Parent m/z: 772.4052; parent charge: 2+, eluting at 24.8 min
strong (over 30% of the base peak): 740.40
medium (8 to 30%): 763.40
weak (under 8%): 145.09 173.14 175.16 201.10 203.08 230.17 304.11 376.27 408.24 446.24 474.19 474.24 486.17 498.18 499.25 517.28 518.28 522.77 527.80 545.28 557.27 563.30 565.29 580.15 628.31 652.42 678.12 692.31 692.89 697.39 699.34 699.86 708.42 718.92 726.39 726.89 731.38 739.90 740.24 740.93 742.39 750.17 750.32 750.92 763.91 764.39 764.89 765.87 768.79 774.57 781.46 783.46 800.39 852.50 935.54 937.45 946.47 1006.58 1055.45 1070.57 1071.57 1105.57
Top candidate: (+229.16)-EDAM(+15.99)AEYIK(+229.16)
Estimated confidence: 0.99
Mods: a TMT 6/10/11-plex tag on the N-terminus, oxidation on M4 and a TMT 6/10/11-plex tag on K9
Elemental formula: C62[13C]8H112N12[15N]2O22S
Monoisotopic mass: 1542.8005 Da
Precursor mass error: -3.0 ppm
Matched intensity: 58%
Cleavages seen: 7 of 8
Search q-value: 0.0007
Peak annotations: 376.27 = y1, 652.42 = y3, 781.46 = y4, 852.50 = y5, 1070.57 = y7, 474.24 = b2, 545.28 = b3, 692.31 = b4, 1055.45 = b7, 935.54 = y6-CH4SO, 628.31 = b4-CH4SO, 446.24 = a2, 517.28 = a3, 740.40 = prec-CH4SO++, 763.40 = prec-H2O++, 230.17 = intact tag, 1071.57 = y7 isotope

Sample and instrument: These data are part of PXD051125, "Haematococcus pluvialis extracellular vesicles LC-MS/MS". Recorded for this sample: organism: Haematococcus pluvialis; material: extracellular vesicles from culture medium; treatment: high light (350 µmol/m2/s) and sodium acetate (45 mM) stress; extract: exosome protein extraction kit, tryptic peptides; method: TMT labelling, HPLC fractionation, LC-MS/MS. Peptides were produced with trypsin as the protease.